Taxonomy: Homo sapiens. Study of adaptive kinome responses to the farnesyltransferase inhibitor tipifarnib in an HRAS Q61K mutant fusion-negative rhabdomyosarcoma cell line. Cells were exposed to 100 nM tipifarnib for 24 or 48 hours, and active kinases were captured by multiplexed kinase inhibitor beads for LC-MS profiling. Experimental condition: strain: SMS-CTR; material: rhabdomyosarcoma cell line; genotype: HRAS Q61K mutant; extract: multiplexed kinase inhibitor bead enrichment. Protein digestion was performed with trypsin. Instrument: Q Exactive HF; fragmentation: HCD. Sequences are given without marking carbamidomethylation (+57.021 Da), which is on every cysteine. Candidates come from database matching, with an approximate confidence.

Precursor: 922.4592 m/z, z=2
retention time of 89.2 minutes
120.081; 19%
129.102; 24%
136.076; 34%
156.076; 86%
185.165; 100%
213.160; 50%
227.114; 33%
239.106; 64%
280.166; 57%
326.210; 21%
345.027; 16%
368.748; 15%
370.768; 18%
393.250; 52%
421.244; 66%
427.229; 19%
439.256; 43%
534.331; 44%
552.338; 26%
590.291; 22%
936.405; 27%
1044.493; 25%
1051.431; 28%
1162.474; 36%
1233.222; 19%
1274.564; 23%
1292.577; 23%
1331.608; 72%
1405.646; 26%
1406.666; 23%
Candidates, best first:
- EPVLLLQDSSGDYSLAH (prob. 0.99)
Calculated monoisotopic mass: 1842.9000 Da; Bond coverage: 8 of 16; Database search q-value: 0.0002; Precursor neutral mass: 1842.904 Da; Termini: one end was not made by the enzyme; Stretches of unproven order: E1-L4, L6-Q7, S9-D12, S14-L15
Interpreted peaks:
136.08 immonium Y
156.08 y1
185.17 internal VL-CO
213.16 internal VL
227.11 y2
421.24 b4-H2O
427.23 y4
439.26 b4
534.33 b5-H2O
552.34 b5
590.29 y5
936.41 y9
1051.43 y10
1274.56 y12-H2O
1292.58 y12
1405.65 y13